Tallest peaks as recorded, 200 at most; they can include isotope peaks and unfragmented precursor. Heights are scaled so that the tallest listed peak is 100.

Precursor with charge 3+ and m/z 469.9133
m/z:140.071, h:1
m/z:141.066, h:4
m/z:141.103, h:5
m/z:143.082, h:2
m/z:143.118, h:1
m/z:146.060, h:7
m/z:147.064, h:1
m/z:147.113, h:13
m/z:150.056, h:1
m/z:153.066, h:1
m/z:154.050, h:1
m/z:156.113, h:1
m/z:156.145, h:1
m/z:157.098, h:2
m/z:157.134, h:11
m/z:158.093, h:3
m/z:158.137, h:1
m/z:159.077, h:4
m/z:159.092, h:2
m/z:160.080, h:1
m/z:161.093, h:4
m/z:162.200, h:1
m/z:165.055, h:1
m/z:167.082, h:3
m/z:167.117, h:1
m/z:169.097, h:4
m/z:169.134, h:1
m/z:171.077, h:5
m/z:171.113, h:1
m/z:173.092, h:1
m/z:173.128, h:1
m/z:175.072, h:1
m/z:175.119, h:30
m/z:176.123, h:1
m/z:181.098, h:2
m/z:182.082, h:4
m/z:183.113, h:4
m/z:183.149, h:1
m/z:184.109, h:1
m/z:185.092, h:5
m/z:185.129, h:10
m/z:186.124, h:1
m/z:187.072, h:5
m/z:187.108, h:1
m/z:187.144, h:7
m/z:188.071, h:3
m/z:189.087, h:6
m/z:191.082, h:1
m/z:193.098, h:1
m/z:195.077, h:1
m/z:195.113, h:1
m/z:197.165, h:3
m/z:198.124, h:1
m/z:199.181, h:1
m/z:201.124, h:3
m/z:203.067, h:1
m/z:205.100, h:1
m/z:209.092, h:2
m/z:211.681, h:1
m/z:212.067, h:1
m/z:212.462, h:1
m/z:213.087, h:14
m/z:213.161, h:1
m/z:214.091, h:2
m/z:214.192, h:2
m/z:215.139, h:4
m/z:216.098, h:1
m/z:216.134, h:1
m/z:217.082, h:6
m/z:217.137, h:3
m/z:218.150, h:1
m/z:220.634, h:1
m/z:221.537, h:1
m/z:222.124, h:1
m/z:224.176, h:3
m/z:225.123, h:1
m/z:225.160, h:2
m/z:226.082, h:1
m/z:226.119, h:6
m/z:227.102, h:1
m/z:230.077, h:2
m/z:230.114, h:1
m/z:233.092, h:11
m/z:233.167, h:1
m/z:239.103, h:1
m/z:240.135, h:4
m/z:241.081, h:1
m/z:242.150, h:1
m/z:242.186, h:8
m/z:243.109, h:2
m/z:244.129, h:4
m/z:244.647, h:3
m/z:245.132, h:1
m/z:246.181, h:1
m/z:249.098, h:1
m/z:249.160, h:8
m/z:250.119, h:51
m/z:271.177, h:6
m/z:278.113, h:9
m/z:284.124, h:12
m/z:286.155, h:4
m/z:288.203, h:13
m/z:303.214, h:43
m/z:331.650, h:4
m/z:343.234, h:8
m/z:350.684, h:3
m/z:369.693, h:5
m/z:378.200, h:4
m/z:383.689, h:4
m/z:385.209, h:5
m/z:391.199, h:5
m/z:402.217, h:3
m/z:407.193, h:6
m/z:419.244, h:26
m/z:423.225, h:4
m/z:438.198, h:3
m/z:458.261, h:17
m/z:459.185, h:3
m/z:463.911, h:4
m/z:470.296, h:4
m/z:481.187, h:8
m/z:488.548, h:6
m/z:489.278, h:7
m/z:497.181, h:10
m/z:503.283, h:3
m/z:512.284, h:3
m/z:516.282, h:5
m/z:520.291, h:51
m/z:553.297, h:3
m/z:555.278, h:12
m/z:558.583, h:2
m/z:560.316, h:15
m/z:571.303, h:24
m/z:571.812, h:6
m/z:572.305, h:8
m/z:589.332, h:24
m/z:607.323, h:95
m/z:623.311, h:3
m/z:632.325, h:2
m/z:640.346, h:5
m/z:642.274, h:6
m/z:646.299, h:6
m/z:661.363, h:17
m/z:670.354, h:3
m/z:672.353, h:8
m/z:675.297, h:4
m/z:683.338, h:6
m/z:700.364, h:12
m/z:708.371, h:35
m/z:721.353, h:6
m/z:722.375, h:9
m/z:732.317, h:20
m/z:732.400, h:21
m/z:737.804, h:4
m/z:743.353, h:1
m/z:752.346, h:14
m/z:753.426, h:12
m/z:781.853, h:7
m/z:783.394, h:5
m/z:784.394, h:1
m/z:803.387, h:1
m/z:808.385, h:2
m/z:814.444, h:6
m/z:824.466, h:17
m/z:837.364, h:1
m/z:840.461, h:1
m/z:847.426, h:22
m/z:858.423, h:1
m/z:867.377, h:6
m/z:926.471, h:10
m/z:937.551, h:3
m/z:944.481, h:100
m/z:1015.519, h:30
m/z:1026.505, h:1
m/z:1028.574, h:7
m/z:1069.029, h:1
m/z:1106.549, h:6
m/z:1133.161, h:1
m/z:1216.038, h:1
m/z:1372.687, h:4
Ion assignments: 158.093: y1-NH3 | 175.119: y1 | 176.123: y1 iso1 | 214.192: a2 | 224.176: b2-H2O | 225.160: b2-NH3 | 242.186: b2 | 271.177: y2-NH3 | 288.203: y2 | 343.234: b3 | 350.684: b6^2 | 402.217: y3-NH3 | 419.244: y3 | 458.261: b4 | 459.185: int. TDNQ | 463.911: parent-H2O^3 | 520.291: y4 | 555.278: b5-NH3 | 607.323: y5 | 683.338: b6-NH3 | 700.364: b6 | 708.371: y6 | 783.394: b7-H2O | 784.394: b7-H2O iso1
Likeliest peptide: KLTDNQTSTMIR, 0.99
Modified residues: none | Precursor mass error: -0.5 ppm | Protein's organism: Mus musculus | Residues whose order the peaks leave open: K1-L2, N5-Q6

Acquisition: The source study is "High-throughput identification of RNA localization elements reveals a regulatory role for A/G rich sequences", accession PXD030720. Taxonomy: Mus musculus. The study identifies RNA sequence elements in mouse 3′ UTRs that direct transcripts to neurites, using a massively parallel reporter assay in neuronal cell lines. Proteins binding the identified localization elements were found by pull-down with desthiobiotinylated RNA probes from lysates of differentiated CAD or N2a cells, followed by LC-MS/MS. Recorded for this sample: material: RNA pull-down eluate from differentiated neuronal cell lysate; extract: desthiobiotinylated RNA affinity purification. Digested with trypsin. Data acquired on Q Exactive HF. Processing: isotope clusters collapsed and converted to charge 1; other peaks left as measured.